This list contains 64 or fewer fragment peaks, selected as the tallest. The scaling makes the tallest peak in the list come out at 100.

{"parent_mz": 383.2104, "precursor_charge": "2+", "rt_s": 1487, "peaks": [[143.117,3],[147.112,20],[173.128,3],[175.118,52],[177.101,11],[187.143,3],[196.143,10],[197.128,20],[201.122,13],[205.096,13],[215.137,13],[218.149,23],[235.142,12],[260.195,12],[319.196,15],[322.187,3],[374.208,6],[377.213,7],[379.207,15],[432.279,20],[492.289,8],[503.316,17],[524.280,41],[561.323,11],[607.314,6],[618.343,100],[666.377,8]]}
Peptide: FGELTAK
Conf.: 0.99
Alternative assignments: -
PTMs: none
Formula: C35H56N8O11
Mass error: -0.8 ppm
Share of listed intensity explained: 58%
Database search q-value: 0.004
Precursor neutral mass: 764.406 Da
Stretches of unproven order: none
Peak identities:
y1: 147.112
a2: 177.101
int LT-CO: 187.143
int LT-H2O: 197.128
y2-NH3: 201.122
b2: 205.096
int LT: 215.137
y2: 218.149
y3: 319.196
prec-H2O(2+): 374.208
y4: 432.279
y5: 561.323
y6: 618.343

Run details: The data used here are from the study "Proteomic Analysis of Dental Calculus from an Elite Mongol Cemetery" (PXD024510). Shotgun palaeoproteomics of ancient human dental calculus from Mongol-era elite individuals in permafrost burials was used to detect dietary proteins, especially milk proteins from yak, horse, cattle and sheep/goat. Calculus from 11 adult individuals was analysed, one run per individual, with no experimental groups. Experimental condition: organism: Homo sapiens; material: dental calculus (archaeological); extract: SP3 protein extraction, trypsin digest. Enzyme used for proteolysis: trypsin.